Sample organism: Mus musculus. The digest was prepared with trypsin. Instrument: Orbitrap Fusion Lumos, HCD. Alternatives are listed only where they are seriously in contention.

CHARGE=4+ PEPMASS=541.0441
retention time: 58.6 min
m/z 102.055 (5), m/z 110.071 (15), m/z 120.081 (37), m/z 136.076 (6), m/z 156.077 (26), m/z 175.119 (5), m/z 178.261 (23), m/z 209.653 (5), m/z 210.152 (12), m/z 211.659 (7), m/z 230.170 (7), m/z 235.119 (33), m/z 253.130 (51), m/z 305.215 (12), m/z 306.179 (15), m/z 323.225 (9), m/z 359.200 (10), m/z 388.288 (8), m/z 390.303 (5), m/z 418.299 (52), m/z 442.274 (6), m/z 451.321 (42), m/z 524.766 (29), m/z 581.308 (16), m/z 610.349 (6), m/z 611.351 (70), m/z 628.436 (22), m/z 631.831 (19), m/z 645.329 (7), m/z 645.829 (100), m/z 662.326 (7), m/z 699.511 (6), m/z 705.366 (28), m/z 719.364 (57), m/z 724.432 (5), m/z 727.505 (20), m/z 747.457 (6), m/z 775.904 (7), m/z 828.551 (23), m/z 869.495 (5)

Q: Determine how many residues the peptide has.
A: Residue count: 12.

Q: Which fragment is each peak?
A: 451.321 is y1 +K[TMTpro], 611.351 is y2 +C[Carbamidomethyl], 306.179 is y2^2+, 724.432 is y3 +I, 524.766 is b6^2+, 581.308 is b7^2+ +I, 645.829 is b8^2+ +E, 719.364 is b9^2+ +F, 775.904 is b10^2+ +I, 102.055 is E immonium, 120.081 is F immonium, 305.215 is cleaved tag

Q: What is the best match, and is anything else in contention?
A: [TMTpro]-DVEREDIEFIC[Carbamidomethyl]K[TMTpro] [very high]

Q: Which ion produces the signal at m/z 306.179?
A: The ion y2^2+ accounts for m/z 306.179: the last 2 residues (CK), charge 2+.

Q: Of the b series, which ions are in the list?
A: b6, b7, b8, b9 and b10.

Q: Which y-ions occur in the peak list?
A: y1, y2 and y3.